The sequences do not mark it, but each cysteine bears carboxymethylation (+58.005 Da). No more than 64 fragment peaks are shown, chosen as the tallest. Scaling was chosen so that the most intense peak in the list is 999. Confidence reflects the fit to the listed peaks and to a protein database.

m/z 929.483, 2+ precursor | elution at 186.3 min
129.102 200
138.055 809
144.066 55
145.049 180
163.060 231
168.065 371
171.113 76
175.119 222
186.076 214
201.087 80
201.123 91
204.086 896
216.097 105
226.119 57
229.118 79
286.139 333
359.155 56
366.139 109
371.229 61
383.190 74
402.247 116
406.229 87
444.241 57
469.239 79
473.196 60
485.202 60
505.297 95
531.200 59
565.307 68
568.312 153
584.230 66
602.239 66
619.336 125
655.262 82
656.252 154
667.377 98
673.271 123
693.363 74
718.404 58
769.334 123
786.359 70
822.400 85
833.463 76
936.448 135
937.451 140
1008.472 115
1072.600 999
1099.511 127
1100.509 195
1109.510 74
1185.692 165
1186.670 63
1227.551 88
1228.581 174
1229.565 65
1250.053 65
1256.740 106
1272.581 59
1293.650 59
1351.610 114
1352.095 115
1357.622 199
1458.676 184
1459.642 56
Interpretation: AENTDAALPAASAAVVTTGK - highly likely, 90%
Theoretical neutral mass: 1856.9480 Da
Organism: Callithrix jacchus
Measured neutral mass: 1856.951 Da
Residues the ladder does not order: A1-E2, N3-D5, P9-A11, S12-V15, T17-K20
Interpreted peaks:
mz,ion
129.102,y1-18
201.087,b2
359.155,int. TDAA
371.229,int. AVVT
406.229,y4
444.241,y10-17(2+)
469.239,int. PAASAA
505.297,y5
531.200,b5
584.230,b6-18
602.239,b6
655.262,b7-18
656.252,b7-17
673.271,b7
769.334,b8-17
786.359,b8
833.463,y9
936.448,b10-18
937.451,b10-18 13C
1008.472,b11-17
1072.600,y12
1185.692,y13

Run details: The study covers Callithrix jacchus and Mus musculus. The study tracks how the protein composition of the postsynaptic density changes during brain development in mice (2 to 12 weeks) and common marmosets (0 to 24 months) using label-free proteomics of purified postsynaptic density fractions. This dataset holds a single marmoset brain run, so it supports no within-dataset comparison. The sample: health: normal; time: adult; extract: postsynaptic density fraction. Proteolysis: trypsin. MS/MS on Q Exactive HF-X, fragmentation by HCD.